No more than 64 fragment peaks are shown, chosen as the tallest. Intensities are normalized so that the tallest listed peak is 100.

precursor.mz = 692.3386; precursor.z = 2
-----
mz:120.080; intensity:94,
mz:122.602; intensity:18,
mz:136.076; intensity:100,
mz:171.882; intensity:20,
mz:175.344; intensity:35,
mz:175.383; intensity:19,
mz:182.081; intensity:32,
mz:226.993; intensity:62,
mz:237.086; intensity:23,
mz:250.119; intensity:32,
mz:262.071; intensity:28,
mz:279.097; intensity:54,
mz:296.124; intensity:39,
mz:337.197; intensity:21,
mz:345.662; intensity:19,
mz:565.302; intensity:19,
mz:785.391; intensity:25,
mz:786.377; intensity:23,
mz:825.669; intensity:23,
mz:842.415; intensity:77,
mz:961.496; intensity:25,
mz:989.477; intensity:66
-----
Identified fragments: 120.080 F immonium | 136.076 Y immonium | 182.081 y1 | 279.097 y2-NH3 | 296.124 y2 | 565.302 b6 | 785.391 b8 | 842.415 b9 | 989.477 b10
Matches:
1. VAGHSLGYGFVNY - 99%
Modified residues: none | Monoisotopic mass: 1382.6619 Da | Explained intensity: 59% | Bond coverage: 6 of 12 | Taxon: Homo sapiens | Observed mass: 1382.663 Da

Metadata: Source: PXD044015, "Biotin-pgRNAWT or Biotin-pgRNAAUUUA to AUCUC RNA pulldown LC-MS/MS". The sample was prepared from Homo sapiens. Biotinylated pgRNA (wild type or ARE mutant) on streptavidin beads incubated with cell lysate, eluted with biotin; urea digestion, C18 StageTip desalting; Orbitrap Exploris 480 with FAIMS Pro, DDA proteomics. Enzyme used for proteolysis: trypsin. The measurements used Orbitrap Exploris 480 as the mass spectrometer and HCD for fragmentation.